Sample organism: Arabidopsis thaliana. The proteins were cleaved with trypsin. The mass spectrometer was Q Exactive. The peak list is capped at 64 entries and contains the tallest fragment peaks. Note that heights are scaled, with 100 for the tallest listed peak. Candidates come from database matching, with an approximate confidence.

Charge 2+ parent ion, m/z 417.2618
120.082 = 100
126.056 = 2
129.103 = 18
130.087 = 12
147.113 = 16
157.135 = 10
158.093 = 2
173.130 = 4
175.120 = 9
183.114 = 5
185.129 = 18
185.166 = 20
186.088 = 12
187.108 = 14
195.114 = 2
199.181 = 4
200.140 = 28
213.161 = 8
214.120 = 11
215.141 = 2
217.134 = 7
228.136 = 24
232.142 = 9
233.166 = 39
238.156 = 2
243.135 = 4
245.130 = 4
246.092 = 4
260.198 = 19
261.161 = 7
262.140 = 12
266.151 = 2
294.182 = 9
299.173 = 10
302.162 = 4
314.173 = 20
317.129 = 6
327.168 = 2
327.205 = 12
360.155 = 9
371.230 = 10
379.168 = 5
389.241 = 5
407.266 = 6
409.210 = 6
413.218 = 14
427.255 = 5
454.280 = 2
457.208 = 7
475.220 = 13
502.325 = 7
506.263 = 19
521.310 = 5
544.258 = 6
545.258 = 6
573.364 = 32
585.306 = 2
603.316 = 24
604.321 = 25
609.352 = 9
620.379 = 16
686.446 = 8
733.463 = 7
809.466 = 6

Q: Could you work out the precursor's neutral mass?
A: (m/z − 1.00728) × 2 = 832.509 Da.

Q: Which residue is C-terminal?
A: Lysine, written K.

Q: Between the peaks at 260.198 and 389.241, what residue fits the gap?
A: A difference of 129.043 is observed; it matches glutamate (E), residue mass 129.043.

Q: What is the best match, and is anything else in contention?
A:
1) FLALEIK (confident)

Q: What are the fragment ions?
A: 120.082 (immonium F); 129.103 (y1-H2O); 130.087 (y1-NH3); 147.113 (y1); 233.166 (a2); 260.198 (y2); 261.161 (b2); 314.173 (int(ALE)); 371.230 (y3-H2O); 389.241 (y3); 427.255 (int(LALE)); 502.325 (y4); 573.364 (y5); 686.446 (y6)

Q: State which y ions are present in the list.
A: y1, y2, y3, y4, y5 and y6.